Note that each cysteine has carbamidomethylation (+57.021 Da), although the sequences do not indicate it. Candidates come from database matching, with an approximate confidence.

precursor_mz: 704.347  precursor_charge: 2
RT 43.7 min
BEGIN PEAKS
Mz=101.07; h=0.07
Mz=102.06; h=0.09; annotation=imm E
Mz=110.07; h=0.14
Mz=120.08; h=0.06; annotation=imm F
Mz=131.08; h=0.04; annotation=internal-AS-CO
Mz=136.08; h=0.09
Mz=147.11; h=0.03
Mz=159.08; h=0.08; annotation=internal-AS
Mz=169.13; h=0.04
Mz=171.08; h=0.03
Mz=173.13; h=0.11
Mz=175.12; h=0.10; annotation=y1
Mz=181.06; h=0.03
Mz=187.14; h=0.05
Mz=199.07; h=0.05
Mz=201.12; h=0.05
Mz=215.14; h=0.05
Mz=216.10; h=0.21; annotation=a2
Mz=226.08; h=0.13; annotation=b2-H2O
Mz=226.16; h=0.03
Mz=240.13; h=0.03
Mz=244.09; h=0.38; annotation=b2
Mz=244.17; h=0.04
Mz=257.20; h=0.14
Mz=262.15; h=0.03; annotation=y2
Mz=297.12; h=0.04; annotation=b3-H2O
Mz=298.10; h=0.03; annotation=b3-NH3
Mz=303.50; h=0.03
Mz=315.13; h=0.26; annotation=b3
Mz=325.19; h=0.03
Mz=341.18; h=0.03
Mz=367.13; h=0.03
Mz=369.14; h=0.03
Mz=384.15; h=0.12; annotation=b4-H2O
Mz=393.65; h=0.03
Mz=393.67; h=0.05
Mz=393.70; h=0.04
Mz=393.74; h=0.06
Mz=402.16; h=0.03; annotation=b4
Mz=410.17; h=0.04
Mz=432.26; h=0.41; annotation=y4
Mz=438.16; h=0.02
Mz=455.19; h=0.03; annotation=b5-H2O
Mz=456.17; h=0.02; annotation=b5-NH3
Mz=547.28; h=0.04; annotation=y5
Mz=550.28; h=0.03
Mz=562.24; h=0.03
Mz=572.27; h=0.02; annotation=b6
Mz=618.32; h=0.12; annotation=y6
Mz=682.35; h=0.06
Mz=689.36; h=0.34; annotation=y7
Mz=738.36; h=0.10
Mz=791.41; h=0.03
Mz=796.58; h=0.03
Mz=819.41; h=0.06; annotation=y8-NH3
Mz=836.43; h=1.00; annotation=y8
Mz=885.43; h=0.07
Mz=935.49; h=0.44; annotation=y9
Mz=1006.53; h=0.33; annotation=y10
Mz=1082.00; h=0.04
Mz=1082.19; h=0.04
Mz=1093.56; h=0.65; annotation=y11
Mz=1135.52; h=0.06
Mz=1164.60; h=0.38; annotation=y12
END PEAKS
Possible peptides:
1. NEASAVFAADAVSR (almost certain, 99%)
Chemical formula: C59H94N18O22
Intensity explained: 75%
Bonds covered: 11 of 13
Protein's organism: Schistosoma mansoni
Measured neutral mass: 1406.679 Da
Residues whose order the peaks leave open: N1-E2, A11-V12

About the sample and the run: The sample was sourced from Schistosoma mansoni. Experimental condition: material: esophageal fragment; time: adult, 45 days after mouse infection. Protein digestion was performed with trypsin.